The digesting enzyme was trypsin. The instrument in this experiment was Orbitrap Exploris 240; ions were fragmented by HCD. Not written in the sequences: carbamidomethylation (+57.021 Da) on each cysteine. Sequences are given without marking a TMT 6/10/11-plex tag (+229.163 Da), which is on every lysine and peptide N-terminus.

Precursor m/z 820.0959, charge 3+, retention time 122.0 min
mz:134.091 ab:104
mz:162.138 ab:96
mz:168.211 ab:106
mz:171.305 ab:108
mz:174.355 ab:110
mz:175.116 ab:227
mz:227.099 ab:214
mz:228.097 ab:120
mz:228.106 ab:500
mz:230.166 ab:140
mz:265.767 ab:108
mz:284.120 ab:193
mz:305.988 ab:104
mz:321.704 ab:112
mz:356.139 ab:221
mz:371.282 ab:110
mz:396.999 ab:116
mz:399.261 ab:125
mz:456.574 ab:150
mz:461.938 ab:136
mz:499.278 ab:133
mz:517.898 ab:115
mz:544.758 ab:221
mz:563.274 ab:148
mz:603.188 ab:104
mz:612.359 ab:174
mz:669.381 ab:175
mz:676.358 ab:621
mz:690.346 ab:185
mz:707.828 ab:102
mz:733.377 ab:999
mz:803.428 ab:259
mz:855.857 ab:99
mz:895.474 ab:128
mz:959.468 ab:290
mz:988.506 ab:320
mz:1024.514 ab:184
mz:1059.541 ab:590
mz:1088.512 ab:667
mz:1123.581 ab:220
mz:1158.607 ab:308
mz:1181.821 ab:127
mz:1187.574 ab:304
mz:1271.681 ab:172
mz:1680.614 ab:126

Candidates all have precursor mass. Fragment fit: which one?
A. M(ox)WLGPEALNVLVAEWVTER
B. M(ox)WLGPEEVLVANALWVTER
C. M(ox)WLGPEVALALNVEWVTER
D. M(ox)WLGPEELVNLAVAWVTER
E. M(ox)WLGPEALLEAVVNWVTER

M(ox)WLGPEEVLVANALWVTER, listed as B.

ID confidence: 0.99
Matched peaks: y1 at 175.116, y5 at 690.346, y6 at 803.428, y8 at 988.506, y9 at 1059.541, y10 at 1158.607, y11 at 1271.681, b2 at 563.274, b3 at 676.358, b4 at 733.377, b6 at 959.468, b7 at 1088.512, b8 at 1187.574, b2-CH4SO at 499.278, b3-CH4SO at 612.359, b4-CH4SO at 669.381, b6-CH4SO at 895.474, b7-CH4SO at 1024.514, b8-CH4SO at 1123.581, internal PE at 227.099, internal GPE at 284.120, internal PEE at 356.139, tag ion at 230.166